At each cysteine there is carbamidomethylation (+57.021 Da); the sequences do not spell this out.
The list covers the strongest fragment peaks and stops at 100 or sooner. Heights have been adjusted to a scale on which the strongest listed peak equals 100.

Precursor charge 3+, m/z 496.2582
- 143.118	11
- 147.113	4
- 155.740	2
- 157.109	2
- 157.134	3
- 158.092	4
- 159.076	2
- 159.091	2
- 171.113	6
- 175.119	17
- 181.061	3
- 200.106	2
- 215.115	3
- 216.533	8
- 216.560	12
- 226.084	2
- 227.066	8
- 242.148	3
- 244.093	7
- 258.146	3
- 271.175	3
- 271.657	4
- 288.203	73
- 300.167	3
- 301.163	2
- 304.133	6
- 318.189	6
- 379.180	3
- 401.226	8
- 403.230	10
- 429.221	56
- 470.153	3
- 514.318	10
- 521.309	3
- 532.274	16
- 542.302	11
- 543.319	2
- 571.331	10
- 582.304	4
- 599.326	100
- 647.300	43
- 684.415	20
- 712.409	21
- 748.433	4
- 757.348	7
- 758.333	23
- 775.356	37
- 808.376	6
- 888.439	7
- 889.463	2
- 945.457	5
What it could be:
1. RSGQLGLQDEDLR: 99%
Theoretical neutral mass: 1485.7536 Da | Error: -0.5 ppm | Protein: Secretogranin-2 (SCG2, P20616) | Residues: 283-295 | Precursor neutral mass: 1485.753 Da | Order not shown by the fragments: R1-G3
Annotation: {"internal LG-CO": 143.118, "y(1)-H2O": 157.109, "y(1)-NH3": 158.092, "internal LG": 171.113, "y(1)": 175.119, "b(4)²⁺": 215.115, "internal QL": 242.148, "internal QD": 244.093, "y(2)-NH3": 271.175, "b(5)²⁺": 271.657, "y(2)": 288.203, "b(6)²⁺": 300.167, "b(3)": 301.163, "y(6)-H2O²⁺": 379.180, "a(4)": 401.226, "y(3)": 403.230, "b(4)": 429.221, "y(4)": 532.274, "b(5)": 542.302, "a(6)": 571.331, "b(6)-NH3": 582.304, "b(6)": 599.326, "y(5)": 647.300, "a(7)": 684.415, "b(7)": 712.409, "y(6)-H2O": 757.348, "y(6)-NH3": 758.333, "y(6)": 775.356, "y(7)": 888.439, "y(8)": 945.457}

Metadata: Species: Bos taurus. Conditions of this sample: material: anterior pituitary; time: 21 weeks of age. Proteins were proteolysed with trypsin. Acquisition details: instrument Q Exactive HF, fragmentation HCD.